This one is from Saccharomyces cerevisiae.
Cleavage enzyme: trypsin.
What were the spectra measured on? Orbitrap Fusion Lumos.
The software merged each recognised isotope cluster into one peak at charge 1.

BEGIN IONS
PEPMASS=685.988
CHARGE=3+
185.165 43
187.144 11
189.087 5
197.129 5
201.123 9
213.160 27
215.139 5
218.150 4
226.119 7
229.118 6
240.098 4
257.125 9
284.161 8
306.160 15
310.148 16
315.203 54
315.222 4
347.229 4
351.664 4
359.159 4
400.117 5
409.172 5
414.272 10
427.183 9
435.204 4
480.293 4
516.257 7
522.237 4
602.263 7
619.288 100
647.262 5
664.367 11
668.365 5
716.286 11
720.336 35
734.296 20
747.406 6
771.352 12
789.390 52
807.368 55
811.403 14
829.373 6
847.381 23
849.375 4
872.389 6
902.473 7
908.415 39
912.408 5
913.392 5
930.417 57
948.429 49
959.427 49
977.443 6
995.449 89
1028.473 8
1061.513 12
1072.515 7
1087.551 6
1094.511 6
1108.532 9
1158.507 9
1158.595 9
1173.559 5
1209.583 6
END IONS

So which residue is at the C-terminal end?
Arginine, symbol R.

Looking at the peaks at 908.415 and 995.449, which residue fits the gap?
The two peaks differ by 87.034; this matches serine (S), residue mass 87.032.

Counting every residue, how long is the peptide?
It contains 19 residues.

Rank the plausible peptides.
- DKDSNSSITISTSTPSEMR	0.99

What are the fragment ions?
mz,ion
619.288,y5+
995.449,y9+
930.417,b9-H2O+
807.368,y7+
948.429,b9+
908.415,y8+
720.336,y6+
847.381,b8+
734.296,b7+
310.148,y5++
306.160,y2+
1061.513,b10+
187.144,internal-IT-CO
716.286,b7-H2O+
1108.532,y10+
201.123,internal-SI
226.119,b2-H2O+
602.263,y5-NH3+
1209.583,y11+
829.373,b8-H2O+
977.443,y9-H2O+
189.087,internal-ST
197.129,internal-IT-H2O
215.139,internal-IT
647.262,b6+
351.664,y6-H2O++
435.204,y3+
359.159,b3+
522.237,y4+

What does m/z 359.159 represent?
The peak at m/z 359.159 comes from b3+, that is, the first 3 residues (DKD), charge 1+.

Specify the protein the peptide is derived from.
Serine/threonine-protein kinase AKL1 (AKL1, P38080), residues 1045 to 1063.